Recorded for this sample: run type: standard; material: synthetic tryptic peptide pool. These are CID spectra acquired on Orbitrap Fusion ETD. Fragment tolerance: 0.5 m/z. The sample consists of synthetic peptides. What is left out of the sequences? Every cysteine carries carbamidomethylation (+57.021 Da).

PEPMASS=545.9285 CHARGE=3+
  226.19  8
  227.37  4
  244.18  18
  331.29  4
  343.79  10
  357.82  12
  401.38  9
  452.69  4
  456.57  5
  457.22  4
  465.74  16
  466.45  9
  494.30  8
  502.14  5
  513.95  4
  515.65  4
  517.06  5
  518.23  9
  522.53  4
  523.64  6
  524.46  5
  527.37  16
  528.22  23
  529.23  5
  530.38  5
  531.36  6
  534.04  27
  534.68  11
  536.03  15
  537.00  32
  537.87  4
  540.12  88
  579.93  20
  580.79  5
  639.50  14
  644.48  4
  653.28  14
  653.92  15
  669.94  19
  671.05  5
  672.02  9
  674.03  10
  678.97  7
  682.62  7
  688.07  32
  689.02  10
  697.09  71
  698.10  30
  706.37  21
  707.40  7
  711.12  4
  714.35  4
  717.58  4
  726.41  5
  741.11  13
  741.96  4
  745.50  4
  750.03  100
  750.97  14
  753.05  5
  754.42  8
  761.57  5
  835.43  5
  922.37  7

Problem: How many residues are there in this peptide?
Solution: Its length is 14 residues.

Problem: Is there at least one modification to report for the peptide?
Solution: No, none.

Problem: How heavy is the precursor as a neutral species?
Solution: Result 1634.764 Da; calc: (m/z − 1.00728) × 3.

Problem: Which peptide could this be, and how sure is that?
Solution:
1. HCRLFSEGGNFSPK (prob. 0.99)

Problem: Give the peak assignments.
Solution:
| m/z | ion |
|---|---|
| 226.19 | y2-H2O |
| 244.18 | y2 |
| 331.29 | y3 |
| 357.82 | b5++ |
| 401.38 | b6++ |
| 465.74 | b7++ |
| 494.30 | b8++ |
| 540.12 | parent-H2O+++ |
| 579.93 | b10++ |
| 653.28 | b11++ |
| 669.94 | y12++ |
| 688.07 | b12-H2O++ |
| 697.09 | b12++ |
| 706.37 | y7 |
| 707.40 | y7 iso1 |
| 714.35 | b5 |
| 745.50 | b13++ |
| 750.03 | y13++ |
| 835.43 | y8 |
| 922.37 | y9 |

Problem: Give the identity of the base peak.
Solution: m/z 750.03 corresponds to y13++, i.e. the last 13 residues (CRLFSEGGNFSPK), charge 2+.